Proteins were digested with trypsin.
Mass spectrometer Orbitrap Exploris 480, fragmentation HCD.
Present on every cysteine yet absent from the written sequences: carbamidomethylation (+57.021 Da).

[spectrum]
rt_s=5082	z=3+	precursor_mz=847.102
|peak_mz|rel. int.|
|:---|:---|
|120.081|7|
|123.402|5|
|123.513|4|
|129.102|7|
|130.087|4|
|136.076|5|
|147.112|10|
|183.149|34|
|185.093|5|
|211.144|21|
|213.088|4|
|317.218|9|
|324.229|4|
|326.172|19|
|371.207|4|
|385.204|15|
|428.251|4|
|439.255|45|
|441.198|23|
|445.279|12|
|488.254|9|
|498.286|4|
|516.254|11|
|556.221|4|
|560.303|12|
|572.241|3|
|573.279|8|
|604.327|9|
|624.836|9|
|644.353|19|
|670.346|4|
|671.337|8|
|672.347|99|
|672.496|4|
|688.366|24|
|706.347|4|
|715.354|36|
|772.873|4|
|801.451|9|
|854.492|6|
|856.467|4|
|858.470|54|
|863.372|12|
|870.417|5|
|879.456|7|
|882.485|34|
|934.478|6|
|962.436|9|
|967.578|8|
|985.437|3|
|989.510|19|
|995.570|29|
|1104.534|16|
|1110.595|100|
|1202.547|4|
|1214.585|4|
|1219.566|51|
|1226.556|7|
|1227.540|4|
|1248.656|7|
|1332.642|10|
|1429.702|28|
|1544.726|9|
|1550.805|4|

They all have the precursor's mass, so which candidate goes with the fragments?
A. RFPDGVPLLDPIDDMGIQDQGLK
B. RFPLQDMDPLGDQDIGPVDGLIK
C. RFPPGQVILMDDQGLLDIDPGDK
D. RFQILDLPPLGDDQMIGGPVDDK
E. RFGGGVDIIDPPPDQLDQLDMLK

Choice A (RFPDGVPLLDPIDDMGIQDQGLK). For the b and y ions, the match counts are 26 for A, 1 for B, 2 for C, 2 for D and 2 for E.

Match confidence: near certain
Labelled peaks: 147.112 y1, 317.218 y3, 445.279 y4, 560.303 y5, 688.366 y6, 801.451 y7, 858.470 y8, 989.510 y9, 1104.534 y10, 1219.566 y11, 1332.642 y12, 1429.702 y13, 715.354 y13++, 1544.726 y14, 772.873 y14++, 934.478 y17++, 516.254 b4, 573.279 b5, 672.347 b6, 385.204 b7++, 882.485 b8, 995.570 b9, 498.286 b9++, 1110.595 b10, 604.327 b11++, 1550.805 b14, 129.102 y1-H2O, 130.087 y1-NH3, 428.251 y4-NH3, 670.346 y6-H2O, 671.337 y6-NH3, 1202.547 y11-NH3, 706.347 y13-H2O++, 644.353 a6, 854.492 a8, 967.578 a9, 183.149 int. PL-CO, 185.093 int. PD-CO, 211.144 int. PL, 213.088 int. PD, 324.229 int. PLL, 326.172 int. LDP, 439.255 int. PLLD, 441.198 int. DPID, 572.241 int. PIDDM, 120.081 immonium F
Probably co-isolated: KEPGAFDWSPVVTYVCDLEGNR (3+, m/z 847.07): 863.372 y7, 962.436 y8, 1214.585 b11, 1226.556 y10